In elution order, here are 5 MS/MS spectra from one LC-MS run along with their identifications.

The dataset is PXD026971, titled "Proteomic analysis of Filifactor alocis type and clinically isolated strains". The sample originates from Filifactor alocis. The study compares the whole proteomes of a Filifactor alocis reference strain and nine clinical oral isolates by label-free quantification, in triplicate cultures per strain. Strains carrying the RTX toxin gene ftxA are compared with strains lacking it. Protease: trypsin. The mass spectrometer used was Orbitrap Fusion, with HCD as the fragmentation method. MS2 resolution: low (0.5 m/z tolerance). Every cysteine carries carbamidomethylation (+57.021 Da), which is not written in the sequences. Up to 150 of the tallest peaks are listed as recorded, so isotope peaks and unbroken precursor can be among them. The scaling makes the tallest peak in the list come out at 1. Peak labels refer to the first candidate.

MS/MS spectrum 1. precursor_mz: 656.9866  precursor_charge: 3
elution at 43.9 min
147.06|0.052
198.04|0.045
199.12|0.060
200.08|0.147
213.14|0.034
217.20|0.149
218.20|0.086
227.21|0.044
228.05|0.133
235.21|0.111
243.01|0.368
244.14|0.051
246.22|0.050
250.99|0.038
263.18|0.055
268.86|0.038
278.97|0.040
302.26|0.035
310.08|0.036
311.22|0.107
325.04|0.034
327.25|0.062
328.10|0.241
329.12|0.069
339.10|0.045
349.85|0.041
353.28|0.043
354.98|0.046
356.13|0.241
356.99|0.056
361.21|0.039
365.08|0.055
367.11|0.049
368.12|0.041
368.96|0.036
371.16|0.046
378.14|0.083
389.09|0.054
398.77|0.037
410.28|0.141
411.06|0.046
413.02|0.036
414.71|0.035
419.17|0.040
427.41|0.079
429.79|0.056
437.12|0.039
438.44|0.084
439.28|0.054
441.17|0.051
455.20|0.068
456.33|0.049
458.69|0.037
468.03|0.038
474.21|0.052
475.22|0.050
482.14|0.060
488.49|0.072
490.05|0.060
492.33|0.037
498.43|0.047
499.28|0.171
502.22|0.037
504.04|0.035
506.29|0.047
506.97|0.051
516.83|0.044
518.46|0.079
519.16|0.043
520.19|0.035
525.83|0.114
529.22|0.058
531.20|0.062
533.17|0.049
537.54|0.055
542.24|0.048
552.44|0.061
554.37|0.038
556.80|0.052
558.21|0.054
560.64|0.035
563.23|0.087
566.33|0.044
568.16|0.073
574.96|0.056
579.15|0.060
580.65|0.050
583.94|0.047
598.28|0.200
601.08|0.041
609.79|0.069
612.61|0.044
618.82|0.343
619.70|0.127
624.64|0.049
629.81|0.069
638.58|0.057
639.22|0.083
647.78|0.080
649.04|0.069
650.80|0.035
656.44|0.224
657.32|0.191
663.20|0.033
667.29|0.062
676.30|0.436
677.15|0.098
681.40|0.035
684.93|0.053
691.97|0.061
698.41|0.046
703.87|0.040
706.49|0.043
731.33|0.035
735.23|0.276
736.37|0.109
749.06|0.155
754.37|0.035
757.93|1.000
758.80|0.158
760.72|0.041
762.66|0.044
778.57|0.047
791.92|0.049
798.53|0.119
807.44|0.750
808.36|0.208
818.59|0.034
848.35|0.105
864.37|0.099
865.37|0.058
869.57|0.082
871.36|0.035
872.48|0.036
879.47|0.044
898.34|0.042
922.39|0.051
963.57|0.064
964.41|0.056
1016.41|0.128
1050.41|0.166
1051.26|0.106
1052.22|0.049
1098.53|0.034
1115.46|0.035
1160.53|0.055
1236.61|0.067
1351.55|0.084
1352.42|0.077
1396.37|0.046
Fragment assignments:
147.06,y1
499.28,y5
598.28,y6
735.23,y7
848.35,y8
963.57,y9
1050.41,y10
525.83,y10^2
1236.61,y12
618.82,y12^2
1351.55,y13
676.30,y13^2
757.93,y14^2
807.44,y15^2
864.37,y16^2
243.01,b3
356.13,b4
455.20,b5
228.05,b5^2
200.08,y2-18
328.10,a4
356.99,b4 M+1
736.37,y7 M+1
1051.26,y10 M+1
1352.42,y13 M+1
Match: GANIVYDGESDIHVSGHAK, probability 0.99
Monoisotopic mass: 1967.9337 Da | Precursor mass error: +2.2 ppm | Bond coverage: 12 of 18 | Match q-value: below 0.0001 | From protein: Ribonuclease J (rnj, D6GQI8) | Taxon: Filifactor alocis

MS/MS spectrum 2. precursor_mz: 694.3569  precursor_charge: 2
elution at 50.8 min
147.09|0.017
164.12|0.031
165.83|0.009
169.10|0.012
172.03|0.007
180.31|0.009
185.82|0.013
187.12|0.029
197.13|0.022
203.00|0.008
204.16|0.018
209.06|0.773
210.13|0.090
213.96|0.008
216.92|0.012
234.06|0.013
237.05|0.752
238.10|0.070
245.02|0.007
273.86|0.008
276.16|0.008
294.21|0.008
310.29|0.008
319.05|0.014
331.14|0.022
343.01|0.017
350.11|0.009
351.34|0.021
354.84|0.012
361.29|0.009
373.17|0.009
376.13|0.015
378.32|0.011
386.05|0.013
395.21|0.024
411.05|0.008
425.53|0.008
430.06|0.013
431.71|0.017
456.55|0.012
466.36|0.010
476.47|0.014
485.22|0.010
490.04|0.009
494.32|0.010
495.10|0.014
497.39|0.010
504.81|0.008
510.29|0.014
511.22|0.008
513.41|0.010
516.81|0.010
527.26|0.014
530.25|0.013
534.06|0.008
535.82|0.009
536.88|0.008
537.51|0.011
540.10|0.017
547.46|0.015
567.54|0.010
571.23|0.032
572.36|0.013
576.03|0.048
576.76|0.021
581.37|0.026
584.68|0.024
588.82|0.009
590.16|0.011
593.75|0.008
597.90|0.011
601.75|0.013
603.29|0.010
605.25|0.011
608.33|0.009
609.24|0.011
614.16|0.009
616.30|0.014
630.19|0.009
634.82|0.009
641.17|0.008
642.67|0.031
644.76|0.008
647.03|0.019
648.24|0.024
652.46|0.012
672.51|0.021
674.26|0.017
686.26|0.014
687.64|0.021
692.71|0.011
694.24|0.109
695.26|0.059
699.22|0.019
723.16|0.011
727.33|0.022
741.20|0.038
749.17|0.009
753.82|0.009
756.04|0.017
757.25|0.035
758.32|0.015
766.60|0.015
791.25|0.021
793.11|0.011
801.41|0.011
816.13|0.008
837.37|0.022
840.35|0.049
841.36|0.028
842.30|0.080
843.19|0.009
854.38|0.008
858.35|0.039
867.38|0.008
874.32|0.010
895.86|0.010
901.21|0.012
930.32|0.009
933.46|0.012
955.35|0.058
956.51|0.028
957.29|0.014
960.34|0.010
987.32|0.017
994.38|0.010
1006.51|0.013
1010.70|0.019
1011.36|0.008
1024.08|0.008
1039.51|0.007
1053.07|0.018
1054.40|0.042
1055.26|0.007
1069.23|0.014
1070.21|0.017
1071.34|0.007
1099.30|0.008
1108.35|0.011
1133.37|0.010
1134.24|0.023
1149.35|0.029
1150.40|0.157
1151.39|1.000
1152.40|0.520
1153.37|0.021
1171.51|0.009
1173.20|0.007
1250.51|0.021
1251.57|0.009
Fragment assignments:
395.21,y3
741.20,y6
842.30,y7
955.35,y8
1054.40,y9
1151.39,y10
1250.51,y11
237.05,b2
209.06,a2
843.19,y7 M+1
956.51,y8 M+1
1055.26,y9 M+1
1152.40,y10 M+1
1251.57,y11 M+1
Match: HVPVITCADTFK, probability 0.99
Monoisotopic mass: 1386.6966 Da | Precursor mass error: +1.9 ppm | Bond coverage: 7 of 11 | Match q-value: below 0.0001 | From protein: Desulfoferrodoxin ferrous iron-binding domain protein (HMPREF0389_00796, D6GQ21) | Taxon: Filifactor alocis

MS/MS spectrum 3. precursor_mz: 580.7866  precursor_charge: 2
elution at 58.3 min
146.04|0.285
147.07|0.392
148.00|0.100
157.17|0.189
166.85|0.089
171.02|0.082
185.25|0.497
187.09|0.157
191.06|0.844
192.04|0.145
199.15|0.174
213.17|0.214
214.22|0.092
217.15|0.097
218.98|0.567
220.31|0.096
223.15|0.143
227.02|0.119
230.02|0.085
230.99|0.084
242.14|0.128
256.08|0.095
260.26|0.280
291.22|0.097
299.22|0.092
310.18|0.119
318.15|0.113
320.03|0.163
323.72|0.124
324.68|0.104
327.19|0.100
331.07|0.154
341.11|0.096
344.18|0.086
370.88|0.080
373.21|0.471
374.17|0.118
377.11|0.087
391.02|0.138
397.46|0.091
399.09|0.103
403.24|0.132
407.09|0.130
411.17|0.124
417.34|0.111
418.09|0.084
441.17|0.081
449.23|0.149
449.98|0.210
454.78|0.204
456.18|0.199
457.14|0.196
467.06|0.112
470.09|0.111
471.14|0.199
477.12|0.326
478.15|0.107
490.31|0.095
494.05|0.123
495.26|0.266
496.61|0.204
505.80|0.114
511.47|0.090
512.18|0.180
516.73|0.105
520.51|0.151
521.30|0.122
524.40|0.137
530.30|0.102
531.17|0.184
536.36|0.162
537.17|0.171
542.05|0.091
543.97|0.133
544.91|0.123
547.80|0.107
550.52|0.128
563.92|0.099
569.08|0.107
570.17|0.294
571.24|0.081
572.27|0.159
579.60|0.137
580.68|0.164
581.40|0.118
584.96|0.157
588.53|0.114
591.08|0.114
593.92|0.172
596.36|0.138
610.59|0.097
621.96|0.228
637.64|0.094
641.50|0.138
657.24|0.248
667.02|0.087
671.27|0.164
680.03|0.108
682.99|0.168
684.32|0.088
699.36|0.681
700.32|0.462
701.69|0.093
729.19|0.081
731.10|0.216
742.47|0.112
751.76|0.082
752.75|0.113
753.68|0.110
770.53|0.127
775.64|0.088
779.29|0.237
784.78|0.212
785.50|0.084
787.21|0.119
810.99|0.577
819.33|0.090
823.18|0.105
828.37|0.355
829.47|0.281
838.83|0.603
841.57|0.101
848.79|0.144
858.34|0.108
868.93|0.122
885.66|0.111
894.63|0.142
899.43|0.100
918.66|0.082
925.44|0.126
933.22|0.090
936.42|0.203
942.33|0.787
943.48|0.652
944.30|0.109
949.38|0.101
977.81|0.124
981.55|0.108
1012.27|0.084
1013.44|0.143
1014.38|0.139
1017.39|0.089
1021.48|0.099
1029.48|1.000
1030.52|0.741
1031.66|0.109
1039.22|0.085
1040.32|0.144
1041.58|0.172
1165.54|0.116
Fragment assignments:
147.07,y1
373.21,y3
536.36,y4
699.36,y5
828.37,y6
942.33,y7
1029.48,y8
218.98,b2
242.14,y2-18
191.06,a2
374.17,y3 M+1
1030.52,y8 M+1
Match: MSNEYYILK, probability 0.99
Monoisotopic mass: 1159.5583 Da | Precursor mass error: +0.3 ppm | Bond coverage: 7 of 8 | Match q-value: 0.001 | From protein: LPXTG-motif cell wall anchor domain protein (HMPREF0389_01424, D6GTI6) | Taxon: Filifactor alocis

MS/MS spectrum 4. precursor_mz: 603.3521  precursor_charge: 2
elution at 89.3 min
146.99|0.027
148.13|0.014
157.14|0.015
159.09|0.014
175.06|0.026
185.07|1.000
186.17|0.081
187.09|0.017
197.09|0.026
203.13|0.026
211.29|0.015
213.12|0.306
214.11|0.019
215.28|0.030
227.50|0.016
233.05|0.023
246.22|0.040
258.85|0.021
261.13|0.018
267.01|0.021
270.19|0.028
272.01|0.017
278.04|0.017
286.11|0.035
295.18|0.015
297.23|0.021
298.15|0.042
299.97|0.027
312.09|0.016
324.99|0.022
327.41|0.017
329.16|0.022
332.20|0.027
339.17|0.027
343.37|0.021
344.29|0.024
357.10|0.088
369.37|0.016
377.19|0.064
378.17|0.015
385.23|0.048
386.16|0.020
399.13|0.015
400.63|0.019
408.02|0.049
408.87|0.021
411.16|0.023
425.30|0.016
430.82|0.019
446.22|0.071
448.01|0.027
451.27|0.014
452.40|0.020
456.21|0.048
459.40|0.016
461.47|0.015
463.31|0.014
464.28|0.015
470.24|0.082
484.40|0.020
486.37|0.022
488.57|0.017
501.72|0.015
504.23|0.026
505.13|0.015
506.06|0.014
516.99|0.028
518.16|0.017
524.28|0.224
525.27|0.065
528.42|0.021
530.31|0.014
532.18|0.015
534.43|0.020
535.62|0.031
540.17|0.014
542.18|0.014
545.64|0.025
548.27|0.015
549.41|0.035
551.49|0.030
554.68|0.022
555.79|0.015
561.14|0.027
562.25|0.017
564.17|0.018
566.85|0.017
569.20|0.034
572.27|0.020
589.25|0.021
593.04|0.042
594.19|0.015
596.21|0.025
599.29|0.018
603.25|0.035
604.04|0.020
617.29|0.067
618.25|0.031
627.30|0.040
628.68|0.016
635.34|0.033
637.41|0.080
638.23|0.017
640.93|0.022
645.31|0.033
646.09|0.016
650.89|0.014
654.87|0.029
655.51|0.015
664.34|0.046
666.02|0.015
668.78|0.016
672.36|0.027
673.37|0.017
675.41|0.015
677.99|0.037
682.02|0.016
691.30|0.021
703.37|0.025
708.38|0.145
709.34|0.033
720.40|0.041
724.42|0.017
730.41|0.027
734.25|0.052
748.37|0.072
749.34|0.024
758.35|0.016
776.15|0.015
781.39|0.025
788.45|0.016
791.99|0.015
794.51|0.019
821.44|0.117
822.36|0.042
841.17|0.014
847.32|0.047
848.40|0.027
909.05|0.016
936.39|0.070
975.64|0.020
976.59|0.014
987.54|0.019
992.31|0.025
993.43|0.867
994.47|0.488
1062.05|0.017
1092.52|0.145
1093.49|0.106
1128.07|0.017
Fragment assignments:
146.99,y1
246.22,y2
377.19,y3
524.28,y4
637.41,y5
708.38,y6
821.44,y7
936.39,y8
993.43,y9
1092.52,y10
213.12,b2
270.19,b3
385.23,b4
569.20,b6
664.34,b7-18
185.07,a2
357.10,a4
470.24,a5
378.17,y3 M+1
525.27,y4 M+1
638.23,y5 M+1
709.34,y6 M+1
822.36,y7 M+1
994.47,y9 M+1
1093.49,y10 M+1
Match: IVGDLAIFMVK, probability 0.99
Monoisotopic mass: 1204.6890 Da | Precursor mass error: +0.6 ppm | Bond coverage: 10 of 10 | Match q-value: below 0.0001 | From protein: Pyruvate carboxylase (pyc, D6GSB6) | Taxon: Filifactor alocis

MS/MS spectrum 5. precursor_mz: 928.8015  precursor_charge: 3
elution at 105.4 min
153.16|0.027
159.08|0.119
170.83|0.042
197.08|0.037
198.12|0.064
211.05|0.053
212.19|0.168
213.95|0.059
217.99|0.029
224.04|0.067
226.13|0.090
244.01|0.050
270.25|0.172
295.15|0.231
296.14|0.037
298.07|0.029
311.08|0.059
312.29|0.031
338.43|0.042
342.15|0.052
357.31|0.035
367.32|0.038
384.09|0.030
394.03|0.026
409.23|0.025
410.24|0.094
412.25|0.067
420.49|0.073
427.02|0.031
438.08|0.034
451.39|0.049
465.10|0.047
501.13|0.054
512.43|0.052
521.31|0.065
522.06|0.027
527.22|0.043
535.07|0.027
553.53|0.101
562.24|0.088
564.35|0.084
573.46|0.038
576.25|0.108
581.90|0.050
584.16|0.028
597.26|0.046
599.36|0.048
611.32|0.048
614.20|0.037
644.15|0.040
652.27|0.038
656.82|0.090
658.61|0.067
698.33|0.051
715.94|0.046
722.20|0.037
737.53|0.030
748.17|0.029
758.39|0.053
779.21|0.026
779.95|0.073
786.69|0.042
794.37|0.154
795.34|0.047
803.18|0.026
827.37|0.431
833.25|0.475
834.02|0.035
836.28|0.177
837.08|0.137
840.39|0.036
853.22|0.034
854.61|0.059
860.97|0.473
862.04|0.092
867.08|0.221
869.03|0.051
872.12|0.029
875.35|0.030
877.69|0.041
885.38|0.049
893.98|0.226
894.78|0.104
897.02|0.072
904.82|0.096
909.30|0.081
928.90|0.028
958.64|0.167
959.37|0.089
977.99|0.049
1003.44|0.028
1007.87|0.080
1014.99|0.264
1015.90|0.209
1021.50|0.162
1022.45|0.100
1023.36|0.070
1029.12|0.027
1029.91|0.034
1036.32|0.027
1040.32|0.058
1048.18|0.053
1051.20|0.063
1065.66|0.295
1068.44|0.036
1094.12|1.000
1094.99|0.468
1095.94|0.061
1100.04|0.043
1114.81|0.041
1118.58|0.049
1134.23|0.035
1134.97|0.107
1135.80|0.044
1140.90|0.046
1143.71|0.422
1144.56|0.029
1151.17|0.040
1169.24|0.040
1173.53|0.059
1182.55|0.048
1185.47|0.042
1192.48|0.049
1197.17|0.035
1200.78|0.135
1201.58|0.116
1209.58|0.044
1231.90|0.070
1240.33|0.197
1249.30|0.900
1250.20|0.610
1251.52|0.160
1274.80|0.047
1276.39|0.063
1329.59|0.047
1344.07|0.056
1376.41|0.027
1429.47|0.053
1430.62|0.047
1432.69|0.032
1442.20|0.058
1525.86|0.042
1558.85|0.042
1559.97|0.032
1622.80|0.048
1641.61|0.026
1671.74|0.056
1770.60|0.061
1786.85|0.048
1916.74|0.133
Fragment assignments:
217.99,y2
521.31,y4
794.37,y7
1021.50,y9
1558.85,y13
779.95,y13^2
1671.74,y14
836.28,y14^2
1786.85,y15
893.98,y15^2
958.64,y16^2
1014.99,y17^2
1065.66,y18^2
1094.12,y19^2
1143.71,y20^2
1200.78,y21^2
1249.30,y22^2
833.25,y22^3
867.08,y23^3
1240.33,y22-18^2
860.97,y23-18^3
270.25,b3-18
159.08,a2
827.37,y14-18^2 or y22-18^3
1134.97,y20-18^2 or y20-17^2
795.34,y7 M+1
1022.45,y9 M+1
1559.97,y13 M+1
Match: VSTPNVGTIEDLENFFQVSADRFAK, probability 0.99
Monoisotopic mass: 2783.3766 Da | Precursor mass error: +2.2 ppm | Bond coverage: 15 of 24 | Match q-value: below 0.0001 | From protein: Proline--tRNA ligase (proS, D6GST7) | Taxon: Filifactor alocis